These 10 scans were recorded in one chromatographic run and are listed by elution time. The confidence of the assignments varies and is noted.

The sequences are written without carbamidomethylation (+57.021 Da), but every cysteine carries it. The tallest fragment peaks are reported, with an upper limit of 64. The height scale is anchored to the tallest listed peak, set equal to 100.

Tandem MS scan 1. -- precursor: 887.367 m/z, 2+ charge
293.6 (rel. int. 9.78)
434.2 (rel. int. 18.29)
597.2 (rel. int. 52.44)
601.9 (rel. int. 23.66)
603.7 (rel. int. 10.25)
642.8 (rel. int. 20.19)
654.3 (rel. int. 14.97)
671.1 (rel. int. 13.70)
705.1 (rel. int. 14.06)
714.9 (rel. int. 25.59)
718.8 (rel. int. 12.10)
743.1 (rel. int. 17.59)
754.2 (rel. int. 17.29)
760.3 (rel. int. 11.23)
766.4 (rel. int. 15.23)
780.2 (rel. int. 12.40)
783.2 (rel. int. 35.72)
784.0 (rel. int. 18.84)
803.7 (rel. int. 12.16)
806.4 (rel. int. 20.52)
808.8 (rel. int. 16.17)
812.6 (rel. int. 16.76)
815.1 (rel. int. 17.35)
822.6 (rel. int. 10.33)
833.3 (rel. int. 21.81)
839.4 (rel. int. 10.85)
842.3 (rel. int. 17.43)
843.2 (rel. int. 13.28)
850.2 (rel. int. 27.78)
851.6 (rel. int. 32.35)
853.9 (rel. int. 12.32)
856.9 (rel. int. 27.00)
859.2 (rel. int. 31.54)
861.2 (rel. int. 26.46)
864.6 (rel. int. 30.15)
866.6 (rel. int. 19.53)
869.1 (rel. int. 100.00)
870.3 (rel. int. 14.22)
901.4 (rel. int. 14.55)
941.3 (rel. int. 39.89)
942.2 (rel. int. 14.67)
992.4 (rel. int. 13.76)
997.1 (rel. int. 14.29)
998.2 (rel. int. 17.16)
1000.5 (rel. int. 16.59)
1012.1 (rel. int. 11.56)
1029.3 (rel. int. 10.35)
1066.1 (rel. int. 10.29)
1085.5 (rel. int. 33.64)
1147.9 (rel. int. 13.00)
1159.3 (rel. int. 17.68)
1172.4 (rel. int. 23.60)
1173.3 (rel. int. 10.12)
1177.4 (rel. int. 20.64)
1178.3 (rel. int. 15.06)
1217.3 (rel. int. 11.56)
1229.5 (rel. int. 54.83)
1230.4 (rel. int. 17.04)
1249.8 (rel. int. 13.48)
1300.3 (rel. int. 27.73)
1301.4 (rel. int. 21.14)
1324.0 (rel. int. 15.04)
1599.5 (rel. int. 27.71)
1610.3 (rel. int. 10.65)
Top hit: GSSGGQAGSSGSAGQ(deam)YGSDR
Certainty: 98%
Calculated monoisotopic mass: 1772.7198 Da
Precursor neutral mass: 1772.719 Da
Residues whose order the peaks leave open: S2-G5, Q6-A7, S12-A13, G14-Q15, G17-D19
Fragment ions: y13 1229.5, y5 597.2, y9 941.3, y7 783.2, y11 1085.5, y19^2 859.2, b19 1599.5, y15^2 714.9, y12 1172.4, b11 833.3, b15 1177.4, y4 434.2, b15-H2O 1159.3, y10 998.2, y13 isotope 1230.4, b15 isotope 1178.3, y9 isotope 942.2, b9-H2O 671.1, y12 isotope 1173.3

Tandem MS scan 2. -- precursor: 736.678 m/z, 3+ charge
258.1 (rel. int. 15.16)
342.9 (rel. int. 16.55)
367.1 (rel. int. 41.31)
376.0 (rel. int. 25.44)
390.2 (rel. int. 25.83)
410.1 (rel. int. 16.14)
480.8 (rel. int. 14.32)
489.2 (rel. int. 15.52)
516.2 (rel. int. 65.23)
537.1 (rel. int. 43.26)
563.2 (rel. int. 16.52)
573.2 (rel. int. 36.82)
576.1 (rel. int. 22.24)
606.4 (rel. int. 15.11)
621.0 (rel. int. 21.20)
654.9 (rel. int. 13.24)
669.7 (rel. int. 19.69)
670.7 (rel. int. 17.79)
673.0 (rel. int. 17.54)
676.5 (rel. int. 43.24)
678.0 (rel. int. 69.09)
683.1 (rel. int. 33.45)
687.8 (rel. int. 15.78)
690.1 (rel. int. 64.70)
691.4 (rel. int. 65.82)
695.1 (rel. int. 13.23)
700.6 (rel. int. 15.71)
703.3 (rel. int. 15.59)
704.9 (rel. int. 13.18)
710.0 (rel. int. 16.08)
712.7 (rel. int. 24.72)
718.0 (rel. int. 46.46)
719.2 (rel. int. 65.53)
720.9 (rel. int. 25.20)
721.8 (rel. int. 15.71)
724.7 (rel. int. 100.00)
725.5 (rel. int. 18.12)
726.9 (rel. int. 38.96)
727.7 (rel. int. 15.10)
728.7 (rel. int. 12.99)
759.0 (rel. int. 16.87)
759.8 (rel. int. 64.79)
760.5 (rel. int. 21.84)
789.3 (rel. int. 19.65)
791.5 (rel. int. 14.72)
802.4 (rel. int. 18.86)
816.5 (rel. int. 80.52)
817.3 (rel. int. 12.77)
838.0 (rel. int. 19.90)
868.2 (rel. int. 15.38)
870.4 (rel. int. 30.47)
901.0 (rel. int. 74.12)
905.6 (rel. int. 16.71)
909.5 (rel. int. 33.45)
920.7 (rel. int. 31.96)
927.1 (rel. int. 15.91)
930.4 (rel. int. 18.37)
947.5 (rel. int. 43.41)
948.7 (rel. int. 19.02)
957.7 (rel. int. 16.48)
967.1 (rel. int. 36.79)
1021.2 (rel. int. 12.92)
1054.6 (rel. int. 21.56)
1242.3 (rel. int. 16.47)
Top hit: AIEPQKEEADENYNSVNTR isolated at M+1
Certainty: 70%
Precursor neutral mass: 2207.012 Da (M+1 peak)
Fragment ions: b14^2 816.5, b12^2 678.0, b13^2 759.8, y6 690.1, y16^2 947.5, y8 967.1, b16^2 909.5, y3 390.2, y18^3 712.7, y5 576.1, b11^2 621.0, y4 489.2, y2-H2O 258.1, y10^2 606.4

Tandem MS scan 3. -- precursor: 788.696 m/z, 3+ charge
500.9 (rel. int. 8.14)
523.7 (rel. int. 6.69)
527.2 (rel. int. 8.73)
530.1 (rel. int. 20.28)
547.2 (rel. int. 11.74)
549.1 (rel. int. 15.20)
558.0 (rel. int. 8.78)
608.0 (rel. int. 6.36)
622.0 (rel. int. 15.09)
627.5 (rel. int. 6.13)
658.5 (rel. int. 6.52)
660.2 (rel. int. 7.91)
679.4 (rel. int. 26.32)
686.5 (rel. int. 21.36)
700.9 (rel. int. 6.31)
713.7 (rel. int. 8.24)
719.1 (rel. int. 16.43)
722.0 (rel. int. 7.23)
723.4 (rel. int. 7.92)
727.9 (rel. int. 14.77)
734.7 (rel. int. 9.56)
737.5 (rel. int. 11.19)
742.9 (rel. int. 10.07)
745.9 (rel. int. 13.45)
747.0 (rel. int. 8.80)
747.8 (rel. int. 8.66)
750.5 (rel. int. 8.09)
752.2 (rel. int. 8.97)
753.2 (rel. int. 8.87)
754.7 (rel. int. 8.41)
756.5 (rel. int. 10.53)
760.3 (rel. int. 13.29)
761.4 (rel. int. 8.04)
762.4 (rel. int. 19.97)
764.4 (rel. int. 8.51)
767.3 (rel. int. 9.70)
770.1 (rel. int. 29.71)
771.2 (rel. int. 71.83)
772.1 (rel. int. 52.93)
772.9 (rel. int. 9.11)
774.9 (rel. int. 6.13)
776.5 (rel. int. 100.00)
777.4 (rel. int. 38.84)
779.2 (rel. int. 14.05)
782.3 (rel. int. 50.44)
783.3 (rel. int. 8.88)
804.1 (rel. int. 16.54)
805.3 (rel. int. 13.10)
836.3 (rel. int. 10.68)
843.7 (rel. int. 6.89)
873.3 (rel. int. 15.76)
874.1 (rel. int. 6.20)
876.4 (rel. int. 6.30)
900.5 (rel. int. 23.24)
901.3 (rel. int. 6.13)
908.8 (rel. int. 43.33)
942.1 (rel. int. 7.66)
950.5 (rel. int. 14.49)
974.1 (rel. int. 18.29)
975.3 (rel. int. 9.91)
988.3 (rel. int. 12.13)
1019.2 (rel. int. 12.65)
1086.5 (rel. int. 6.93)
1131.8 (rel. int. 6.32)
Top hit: EPTHVEESHSQQTTLEYGYK isolated at M+1
Certainty: 85%
Calculated monoisotopic mass: 2362.0713 Da
Precursor neutral mass: 2363.066 Da (M+1 peak)
Residues whose order the peaks leave open: E1-V5, S10-Q12, T14-E16, Y17-K20
Fragment ions: y13^2 771.2, p-H2O^3 782.3, y15^2 900.5, y4 530.1, y8 974.1, y7 873.3, y12^2 727.9, b13^2 745.9, y8 isotope 975.3, b15-H2O^2 843.7, b9^2 523.7, y7 isotope 874.1

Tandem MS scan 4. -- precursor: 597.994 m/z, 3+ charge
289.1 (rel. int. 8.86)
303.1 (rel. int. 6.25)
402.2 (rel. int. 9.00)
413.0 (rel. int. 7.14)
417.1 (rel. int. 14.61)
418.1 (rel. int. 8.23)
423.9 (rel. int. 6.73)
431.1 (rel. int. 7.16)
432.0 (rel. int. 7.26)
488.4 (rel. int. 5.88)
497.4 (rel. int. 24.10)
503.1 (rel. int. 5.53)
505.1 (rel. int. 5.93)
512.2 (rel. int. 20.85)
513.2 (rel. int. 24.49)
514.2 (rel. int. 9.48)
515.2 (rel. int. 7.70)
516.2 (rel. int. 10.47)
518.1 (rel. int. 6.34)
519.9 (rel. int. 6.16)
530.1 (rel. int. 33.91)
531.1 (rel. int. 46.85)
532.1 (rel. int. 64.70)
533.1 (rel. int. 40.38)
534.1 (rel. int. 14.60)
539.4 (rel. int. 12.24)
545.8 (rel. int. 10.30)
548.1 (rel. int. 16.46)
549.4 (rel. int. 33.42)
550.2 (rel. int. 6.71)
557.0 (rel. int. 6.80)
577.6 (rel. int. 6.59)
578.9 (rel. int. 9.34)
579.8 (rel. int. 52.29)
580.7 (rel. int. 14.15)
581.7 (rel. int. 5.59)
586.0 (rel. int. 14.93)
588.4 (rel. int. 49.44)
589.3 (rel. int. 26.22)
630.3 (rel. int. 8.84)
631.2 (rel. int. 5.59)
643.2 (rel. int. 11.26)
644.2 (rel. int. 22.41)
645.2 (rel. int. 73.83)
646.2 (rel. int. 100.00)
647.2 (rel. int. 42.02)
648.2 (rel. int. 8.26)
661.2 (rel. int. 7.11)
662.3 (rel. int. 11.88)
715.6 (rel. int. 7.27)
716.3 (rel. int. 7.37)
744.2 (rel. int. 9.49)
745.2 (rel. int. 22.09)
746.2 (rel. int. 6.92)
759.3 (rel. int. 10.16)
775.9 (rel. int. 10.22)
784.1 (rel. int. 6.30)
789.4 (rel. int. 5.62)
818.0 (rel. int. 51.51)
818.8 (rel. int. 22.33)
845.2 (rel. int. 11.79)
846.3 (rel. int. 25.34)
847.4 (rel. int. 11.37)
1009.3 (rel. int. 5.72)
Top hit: IAQHHKSFDPVLDKR isolated at M+1
Certainty: 45%
Precursor neutral mass: 1790.960 Da (M+1 peak)
Fragment ions: y4 531.1, b13^2 745.2, b7^2 or y10^3 402.2, y5 630.3, y2 303.1

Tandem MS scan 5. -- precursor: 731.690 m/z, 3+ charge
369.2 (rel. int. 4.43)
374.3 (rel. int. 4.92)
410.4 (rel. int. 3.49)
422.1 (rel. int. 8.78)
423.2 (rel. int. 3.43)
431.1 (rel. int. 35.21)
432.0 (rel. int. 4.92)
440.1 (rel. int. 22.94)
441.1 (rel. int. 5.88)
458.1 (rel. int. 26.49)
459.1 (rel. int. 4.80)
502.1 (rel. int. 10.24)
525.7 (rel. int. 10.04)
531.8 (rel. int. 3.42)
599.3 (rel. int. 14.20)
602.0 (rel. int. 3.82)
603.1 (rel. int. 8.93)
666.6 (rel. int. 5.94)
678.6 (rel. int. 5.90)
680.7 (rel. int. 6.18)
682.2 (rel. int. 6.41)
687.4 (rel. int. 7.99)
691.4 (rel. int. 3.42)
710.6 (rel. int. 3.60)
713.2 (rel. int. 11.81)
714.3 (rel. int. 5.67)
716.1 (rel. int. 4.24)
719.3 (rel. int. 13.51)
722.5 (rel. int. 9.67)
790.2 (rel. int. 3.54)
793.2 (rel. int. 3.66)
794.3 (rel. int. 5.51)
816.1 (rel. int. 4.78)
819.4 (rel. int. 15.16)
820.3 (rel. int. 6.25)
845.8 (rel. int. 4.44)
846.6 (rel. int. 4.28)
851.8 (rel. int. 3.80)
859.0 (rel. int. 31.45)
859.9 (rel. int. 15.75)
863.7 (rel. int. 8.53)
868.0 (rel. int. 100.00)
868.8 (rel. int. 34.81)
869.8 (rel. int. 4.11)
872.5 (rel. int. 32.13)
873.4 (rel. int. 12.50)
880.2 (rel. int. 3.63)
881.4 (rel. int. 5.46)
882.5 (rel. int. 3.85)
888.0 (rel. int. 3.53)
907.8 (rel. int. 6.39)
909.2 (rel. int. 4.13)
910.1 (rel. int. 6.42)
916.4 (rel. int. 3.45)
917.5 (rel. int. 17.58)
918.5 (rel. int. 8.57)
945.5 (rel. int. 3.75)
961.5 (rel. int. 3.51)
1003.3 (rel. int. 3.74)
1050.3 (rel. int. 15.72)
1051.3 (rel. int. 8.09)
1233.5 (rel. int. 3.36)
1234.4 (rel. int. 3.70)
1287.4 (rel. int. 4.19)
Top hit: SLASVPQQN(deam)GFSGVSETAGAQR isolated at M+1
Certainty: 90%
Calculated monoisotopic mass: 2191.0505 Da
Precursor neutral mass: 2192.048 Da (M+1 peak)
Residues whose order the peaks leave open: S1-S4, P6-Q8, N9-F11, S12-V14, S15-E16, Q21-R22
Fragment ions: y17^2 868.0, y4 431.1, b18-H2O^2 872.5, y17-H2O^2 859.0, b5 458.1, b5-H2O 440.1, y18^2 917.5, y8 or y16^2 819.4, y5 502.1, y6 603.1, b14^2 687.4, b5-H2O isotope 441.1, b8-NH3 794.3, b18^2 881.4, y4 isotope 432.0, y3 374.3, b5 isotope 459.1, b17^2 845.8, b20^2 945.5, y14^2 691.4, y11^2 531.8

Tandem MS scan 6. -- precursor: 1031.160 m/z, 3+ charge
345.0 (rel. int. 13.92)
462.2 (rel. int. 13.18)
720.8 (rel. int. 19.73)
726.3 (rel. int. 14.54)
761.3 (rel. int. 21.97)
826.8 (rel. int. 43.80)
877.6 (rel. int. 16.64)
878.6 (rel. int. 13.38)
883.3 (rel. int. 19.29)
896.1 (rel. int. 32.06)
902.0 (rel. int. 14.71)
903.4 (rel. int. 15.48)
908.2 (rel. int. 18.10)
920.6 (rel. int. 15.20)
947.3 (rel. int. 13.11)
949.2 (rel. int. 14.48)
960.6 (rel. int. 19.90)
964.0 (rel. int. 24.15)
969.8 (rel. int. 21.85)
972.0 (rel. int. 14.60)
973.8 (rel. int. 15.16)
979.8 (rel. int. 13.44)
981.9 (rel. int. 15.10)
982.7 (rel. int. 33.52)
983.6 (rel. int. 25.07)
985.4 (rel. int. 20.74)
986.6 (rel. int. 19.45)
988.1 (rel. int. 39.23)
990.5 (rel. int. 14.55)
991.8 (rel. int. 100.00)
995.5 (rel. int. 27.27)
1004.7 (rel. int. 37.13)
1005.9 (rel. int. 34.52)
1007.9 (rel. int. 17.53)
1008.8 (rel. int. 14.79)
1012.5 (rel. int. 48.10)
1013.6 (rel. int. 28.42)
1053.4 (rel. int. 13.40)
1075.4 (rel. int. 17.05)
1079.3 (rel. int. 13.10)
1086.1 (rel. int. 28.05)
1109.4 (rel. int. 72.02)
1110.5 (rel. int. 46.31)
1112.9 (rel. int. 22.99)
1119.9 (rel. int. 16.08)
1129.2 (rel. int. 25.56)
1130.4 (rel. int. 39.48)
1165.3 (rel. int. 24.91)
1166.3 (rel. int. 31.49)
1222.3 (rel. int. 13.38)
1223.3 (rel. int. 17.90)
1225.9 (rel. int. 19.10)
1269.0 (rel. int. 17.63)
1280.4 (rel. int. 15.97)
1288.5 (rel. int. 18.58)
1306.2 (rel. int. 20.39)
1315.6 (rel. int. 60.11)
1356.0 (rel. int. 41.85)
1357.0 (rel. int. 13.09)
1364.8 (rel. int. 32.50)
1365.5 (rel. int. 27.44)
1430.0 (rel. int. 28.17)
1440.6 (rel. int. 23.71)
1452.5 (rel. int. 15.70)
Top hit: VITNQYNSPTGLYSSENISNFNNAVESK isolated at M+1
Certainty: 75%
Precursor neutral mass: 3090.458 Da (M+1 peak)
Fragment ions: b18^2 991.8, y10 1109.4, b24^2 1315.6, y10 isotope 1110.5, b25-H2O^2 1356.0, b18-H2O^2 982.7, b25^2 1364.8, y20^2 1086.1, y7 761.3, b24-H2O^2 1306.2, b12 1288.5, y8 908.2, b8-NH3 903.4, b8 920.6, y16^2 902.0, y4 462.2

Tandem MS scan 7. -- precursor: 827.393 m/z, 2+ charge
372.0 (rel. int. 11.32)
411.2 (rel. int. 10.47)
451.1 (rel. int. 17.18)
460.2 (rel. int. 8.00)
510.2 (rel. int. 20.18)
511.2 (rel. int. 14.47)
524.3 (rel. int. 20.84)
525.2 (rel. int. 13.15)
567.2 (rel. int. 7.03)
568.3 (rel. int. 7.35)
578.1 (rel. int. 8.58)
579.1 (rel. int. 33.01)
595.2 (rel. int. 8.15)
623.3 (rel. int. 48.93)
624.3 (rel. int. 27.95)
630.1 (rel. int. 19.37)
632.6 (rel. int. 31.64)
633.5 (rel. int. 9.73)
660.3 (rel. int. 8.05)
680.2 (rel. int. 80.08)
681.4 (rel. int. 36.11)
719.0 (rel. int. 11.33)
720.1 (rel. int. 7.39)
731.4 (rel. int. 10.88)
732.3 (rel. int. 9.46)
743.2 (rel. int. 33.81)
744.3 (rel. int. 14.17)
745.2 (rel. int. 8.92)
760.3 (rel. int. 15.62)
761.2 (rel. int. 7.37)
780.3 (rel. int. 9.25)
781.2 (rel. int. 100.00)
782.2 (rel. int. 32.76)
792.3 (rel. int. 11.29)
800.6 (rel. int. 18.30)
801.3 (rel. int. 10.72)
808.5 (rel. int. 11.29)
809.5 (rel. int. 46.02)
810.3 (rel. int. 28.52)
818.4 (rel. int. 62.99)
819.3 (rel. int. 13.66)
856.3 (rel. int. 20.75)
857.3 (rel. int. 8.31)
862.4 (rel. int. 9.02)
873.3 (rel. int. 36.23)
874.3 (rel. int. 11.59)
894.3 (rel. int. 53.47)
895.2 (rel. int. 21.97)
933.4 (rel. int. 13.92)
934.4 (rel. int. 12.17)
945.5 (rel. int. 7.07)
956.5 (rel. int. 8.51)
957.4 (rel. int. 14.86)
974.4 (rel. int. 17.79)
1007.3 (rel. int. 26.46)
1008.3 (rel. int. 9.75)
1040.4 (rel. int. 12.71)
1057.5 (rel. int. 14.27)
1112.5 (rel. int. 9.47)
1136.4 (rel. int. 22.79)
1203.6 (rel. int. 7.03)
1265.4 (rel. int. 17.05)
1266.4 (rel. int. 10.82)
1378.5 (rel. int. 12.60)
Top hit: QFLEELLTTQ(deam)CDR
Certainty: 90%
Calculated monoisotopic mass: 1652.7716 Da
Precursor neutral mass: 1652.771 Da
Residues whose order the peaks leave open: Q1-F2, Q10-R13
Fragment ions: y6 781.2, y5 680.2, p-H2O^2 818.4, y7 894.3, b7 873.3, y5 isotope 681.4, b6-NH3 743.2, y4 579.1, y6 isotope 782.2, y8 1007.3, y9 1136.4, y7 isotope 895.2, b7-NH3 856.3, b5-NH3 630.1, b8 974.4, y10 1265.4, b6 760.3, b8-NH3 957.4, b9-H2O 1057.5, b6-NH3 isotope 744.3, y11 1378.5, b7 isotope 874.3, y10 isotope 1266.4, y8 isotope 1008.3, b7-NH3 isotope 857.3, b6 isotope 761.2

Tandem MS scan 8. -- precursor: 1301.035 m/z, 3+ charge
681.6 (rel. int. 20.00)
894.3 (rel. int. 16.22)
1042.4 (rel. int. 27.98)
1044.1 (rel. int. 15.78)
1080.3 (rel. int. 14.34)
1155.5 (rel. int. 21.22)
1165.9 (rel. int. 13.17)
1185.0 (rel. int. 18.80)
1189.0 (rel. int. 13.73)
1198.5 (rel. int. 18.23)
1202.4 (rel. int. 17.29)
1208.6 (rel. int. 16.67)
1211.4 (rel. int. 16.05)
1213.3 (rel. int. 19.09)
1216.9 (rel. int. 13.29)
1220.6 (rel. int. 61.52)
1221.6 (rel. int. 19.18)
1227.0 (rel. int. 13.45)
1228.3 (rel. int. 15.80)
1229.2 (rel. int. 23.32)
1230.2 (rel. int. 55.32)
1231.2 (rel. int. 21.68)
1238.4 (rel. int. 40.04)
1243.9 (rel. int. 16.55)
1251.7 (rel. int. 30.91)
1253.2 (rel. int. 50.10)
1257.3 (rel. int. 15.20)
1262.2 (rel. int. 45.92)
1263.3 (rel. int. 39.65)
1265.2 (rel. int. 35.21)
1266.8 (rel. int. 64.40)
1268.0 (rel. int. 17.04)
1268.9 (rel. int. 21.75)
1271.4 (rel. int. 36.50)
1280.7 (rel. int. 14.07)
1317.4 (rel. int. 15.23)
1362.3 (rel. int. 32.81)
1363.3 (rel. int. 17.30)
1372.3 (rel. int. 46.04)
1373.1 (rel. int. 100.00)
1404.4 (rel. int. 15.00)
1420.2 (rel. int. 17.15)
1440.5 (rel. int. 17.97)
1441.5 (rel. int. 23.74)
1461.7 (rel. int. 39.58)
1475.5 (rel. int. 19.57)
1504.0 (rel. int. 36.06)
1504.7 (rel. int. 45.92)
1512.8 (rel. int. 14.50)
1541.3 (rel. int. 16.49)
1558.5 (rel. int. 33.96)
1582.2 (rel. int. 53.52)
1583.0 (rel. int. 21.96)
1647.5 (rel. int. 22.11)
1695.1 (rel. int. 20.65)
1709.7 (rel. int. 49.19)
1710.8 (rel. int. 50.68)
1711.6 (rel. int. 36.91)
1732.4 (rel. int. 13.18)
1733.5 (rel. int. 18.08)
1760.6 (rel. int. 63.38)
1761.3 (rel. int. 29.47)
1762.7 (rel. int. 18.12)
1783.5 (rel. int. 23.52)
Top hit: unassigned
Precursor neutral mass: 3900.083 Da

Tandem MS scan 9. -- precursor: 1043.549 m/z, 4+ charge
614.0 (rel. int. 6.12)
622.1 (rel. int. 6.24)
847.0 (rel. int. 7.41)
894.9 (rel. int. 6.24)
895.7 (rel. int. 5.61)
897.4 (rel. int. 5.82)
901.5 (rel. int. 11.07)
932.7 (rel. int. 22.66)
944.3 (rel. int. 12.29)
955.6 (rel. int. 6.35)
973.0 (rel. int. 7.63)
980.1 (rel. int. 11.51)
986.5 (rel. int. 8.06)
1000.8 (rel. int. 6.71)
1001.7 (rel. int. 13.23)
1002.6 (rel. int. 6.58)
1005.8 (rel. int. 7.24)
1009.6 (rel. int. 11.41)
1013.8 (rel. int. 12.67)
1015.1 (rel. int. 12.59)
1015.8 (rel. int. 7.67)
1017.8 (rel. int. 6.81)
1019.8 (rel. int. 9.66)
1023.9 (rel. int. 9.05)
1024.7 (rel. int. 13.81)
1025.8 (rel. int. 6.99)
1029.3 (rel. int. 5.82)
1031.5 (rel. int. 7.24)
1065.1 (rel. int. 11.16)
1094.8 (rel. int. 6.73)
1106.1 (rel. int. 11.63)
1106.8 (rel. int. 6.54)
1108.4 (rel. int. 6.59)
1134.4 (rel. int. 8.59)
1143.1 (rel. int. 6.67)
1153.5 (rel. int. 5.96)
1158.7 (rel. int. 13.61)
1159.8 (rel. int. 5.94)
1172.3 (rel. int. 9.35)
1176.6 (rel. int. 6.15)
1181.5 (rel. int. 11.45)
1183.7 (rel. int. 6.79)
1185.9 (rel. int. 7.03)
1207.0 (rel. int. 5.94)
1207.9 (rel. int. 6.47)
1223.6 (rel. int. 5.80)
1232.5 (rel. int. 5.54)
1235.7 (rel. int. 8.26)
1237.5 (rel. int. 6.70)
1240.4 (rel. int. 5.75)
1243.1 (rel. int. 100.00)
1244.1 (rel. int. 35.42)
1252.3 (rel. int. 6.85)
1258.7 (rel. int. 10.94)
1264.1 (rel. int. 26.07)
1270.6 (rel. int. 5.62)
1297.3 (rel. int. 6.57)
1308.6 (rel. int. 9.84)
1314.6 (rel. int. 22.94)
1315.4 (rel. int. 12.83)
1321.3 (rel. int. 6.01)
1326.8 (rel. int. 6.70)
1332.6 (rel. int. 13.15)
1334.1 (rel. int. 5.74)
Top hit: LPGISETAMIFAGVDVTKEPIPVLPTVHYNMGGIPTNYK isolated at M+1
Certainty: 30%
Competing matches: LPGISETAMIFAGVDVTKEPIPVLPTVHYN(deam)MGGIPTNYK - 15%
Precursor neutral mass: 4170.167 Da (M+1 peak)
Fragment ions (top candidate): y35^3 1264.1, y20^2 1106.1, b22^2 1134.4, b20^2 1029.3, b13-H2O 1270.6

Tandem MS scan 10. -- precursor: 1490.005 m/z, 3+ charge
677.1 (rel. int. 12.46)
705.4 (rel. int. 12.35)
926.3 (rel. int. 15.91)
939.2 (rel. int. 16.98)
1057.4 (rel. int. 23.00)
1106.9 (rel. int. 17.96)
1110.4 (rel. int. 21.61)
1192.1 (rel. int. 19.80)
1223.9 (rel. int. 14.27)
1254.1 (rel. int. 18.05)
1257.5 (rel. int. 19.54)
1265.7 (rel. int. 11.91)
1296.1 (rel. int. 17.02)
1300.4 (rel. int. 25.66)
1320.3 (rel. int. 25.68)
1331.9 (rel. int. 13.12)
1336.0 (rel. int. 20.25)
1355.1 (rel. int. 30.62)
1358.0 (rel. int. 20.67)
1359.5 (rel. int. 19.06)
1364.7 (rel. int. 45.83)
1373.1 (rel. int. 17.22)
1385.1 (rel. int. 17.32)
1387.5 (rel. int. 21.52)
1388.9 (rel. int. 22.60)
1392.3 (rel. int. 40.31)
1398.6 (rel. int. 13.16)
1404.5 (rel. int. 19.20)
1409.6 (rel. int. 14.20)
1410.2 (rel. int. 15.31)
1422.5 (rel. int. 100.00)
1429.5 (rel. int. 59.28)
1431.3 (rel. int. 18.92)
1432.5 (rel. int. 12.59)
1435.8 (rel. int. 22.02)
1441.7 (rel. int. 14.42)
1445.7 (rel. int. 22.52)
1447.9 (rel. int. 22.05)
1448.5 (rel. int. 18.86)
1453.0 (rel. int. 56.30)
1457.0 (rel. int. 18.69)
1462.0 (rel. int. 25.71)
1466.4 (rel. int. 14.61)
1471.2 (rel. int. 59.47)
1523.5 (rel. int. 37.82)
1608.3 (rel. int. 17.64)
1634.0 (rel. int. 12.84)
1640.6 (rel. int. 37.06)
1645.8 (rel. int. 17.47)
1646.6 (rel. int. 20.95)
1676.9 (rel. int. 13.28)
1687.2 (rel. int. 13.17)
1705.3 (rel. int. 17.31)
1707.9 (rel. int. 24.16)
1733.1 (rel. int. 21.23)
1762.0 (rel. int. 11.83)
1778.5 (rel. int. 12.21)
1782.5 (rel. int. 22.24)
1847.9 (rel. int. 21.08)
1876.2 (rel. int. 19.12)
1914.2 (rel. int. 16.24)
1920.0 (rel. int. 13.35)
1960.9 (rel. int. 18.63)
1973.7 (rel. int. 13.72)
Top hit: GLFDEEMNEILTDPSDDTKGFFDPNTEENLTYLQ(deam)LMER
Certainty: 30%
Competing matches: GLFDEEMNEILTDPSDDTKGFFDPN(deam)TEENLTYLQLMER - 15%; GLFDEEMNEILTDPSDDTKGFFDPNTEEN(deam)LTYLQLMER - 5%
Precursor neutral mass: 4466.993 Da
Fragment ions (top candidate): y37^3 1471.2, a12 1364.7, y13 1640.6, b30^2 1707.9, b24^2 1358.0, b34^2 1960.9, y28^2 1645.8, y20^2 1223.9, y22^2 1331.9, y5 677.1

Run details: The protease here was trypsin. Precursors were fragmented using CID. The fragment scans are low resolution (about ±0.5 m/z).